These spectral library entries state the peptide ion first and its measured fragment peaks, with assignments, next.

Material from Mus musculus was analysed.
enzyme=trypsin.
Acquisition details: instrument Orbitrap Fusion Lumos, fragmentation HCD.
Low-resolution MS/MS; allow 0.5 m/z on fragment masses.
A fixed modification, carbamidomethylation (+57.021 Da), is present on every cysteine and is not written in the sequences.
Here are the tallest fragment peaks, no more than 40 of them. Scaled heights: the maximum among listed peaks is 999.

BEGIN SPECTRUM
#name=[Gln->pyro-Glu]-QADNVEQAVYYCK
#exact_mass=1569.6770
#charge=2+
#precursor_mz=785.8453
136.03	244 [immonium Y],
147.11	283 [y1],
213.15	634,
299.07	205,
365.27	223,
412.09	259 [b4],
494.20	205 [b5-NH3],
511.13	243 [b5],
526.29	193,
549.17	246,
612.12	357,
633.11	278 [y4],
703.33	317,
711.14	259,
729.21	242,
730.33	316 [y12(2+)],
752.83	197,
756.99	235,
767.21	298,
768.23	457 [b7],
776.66	211 [precursor-H2O(2+)],
839.25	222 [b8],
873.35	999,
874.34	822,
875.29	223,
895.18	233,
896.14	341,
931.43	193 [y7],
939.43	235,
976.93	260,
986.46	502,
987.35	243,
1042.39	345,
1043.24	239,
1044.28	276,
1050.44	250,
1060.36	338 [y8],
1116.57	289,
1311.58	248,
1312.60	338
END SPECTRUM
Chance of being right: 0.99